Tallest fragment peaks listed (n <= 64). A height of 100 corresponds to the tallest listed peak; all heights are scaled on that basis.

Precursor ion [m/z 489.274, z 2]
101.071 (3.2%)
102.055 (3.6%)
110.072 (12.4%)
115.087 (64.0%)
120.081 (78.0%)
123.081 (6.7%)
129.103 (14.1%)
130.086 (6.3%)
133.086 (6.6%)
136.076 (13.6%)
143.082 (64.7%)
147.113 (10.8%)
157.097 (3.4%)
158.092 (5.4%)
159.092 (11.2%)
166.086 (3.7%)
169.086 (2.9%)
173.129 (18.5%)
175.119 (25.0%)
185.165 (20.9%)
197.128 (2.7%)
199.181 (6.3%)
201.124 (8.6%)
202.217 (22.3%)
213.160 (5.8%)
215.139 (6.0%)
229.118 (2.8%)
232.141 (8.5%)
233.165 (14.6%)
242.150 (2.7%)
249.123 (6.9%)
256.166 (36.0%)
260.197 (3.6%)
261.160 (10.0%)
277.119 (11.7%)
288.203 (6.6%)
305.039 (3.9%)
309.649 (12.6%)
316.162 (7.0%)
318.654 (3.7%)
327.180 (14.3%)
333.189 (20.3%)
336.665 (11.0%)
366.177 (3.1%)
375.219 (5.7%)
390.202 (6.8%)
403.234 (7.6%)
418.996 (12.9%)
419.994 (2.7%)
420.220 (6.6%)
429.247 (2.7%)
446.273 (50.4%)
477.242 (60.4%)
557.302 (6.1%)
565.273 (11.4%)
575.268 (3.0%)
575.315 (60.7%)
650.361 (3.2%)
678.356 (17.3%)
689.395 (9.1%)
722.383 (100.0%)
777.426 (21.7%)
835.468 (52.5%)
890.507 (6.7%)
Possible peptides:
  (carb)-VLFELTGR (99%)
Formula: C44H72N12O13; Monoisotopic mass: 976.5342 Da; Protein: AP-1 complex subunit mu-2 (AP1M2, Q9Y6Q5); Organism: Homo sapiens; Measured neutral mass: 976.533 Da; Order not shown by the fragments: none
Peak identities: 722.383 (y6); 120.081 (imm F); 143.082 (b1); 115.087 (a1); 575.315 (y5); 835.468 (y7); 446.273 (y4); 256.166 (b2); 175.119 (y1); 333.189 (y3); 233.165 (int. LF-CO); 277.119 (int. FE); 261.160 (int. LF); 232.141 (y2); 403.234 (b3); 316.162 (y3-NH3); 249.123 (int. FE-CO); 390.202 (int. LFE); 557.302 (y5-H2O); 215.139 (int. LT); 158.092 (y1-NH3); 102.055 (imm E); 197.128 (int. LT-H2O); 429.247 (y4-NH3)

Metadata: Organism of origin: Homo sapiens. Sample conditions: material: bladder tissue; method: LC-MS/MS, Q Exactive HF. Digestion enzyme: trypsin. Fragmentation by HCD.